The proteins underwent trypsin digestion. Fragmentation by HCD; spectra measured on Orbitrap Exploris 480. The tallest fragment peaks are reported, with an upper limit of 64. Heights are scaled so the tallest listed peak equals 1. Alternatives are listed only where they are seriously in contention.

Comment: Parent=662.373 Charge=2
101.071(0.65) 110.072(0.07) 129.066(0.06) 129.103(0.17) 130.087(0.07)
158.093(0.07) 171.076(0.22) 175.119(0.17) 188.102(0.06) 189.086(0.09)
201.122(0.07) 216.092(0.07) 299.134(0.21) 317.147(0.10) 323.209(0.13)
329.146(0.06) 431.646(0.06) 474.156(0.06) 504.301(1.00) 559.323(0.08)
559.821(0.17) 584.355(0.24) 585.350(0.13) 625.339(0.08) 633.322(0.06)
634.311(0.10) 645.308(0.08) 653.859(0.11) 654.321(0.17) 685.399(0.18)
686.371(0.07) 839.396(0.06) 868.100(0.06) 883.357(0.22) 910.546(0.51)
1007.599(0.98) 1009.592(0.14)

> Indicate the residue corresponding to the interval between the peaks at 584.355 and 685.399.
Difference 101.044, in line with threonine (T) (residue mass 101.048).

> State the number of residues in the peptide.
A total of 12 residues.

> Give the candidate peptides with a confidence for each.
{"STQPPKTPIAQR": "99%"}

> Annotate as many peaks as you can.
y1 = 175.119, y5 = 584.355, y6 = 685.399, y8 = 910.546, y9 = 1007.599, y9++ = 504.301, b2 = 189.086, b3 = 317.147, y1-NH3 = 158.093, y10-H2O++ = 559.323, y10-NH3++ = 559.821, b2-H2O = 171.076, b3-H2O = 299.134, p-NH3++ = 653.859, int PPK = 323.209, imm. Q = 101.071

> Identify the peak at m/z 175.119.
Ion y1 is the peak at m/z 175.119: the last residue (R), charge 1+.

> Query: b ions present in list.
b2 and b3.

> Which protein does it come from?
Anti-sigma factor (RL3510, Q1MDH9, Rhizobium johnstonii), residues 75 to 86; number of other genes with the same peptide: 11.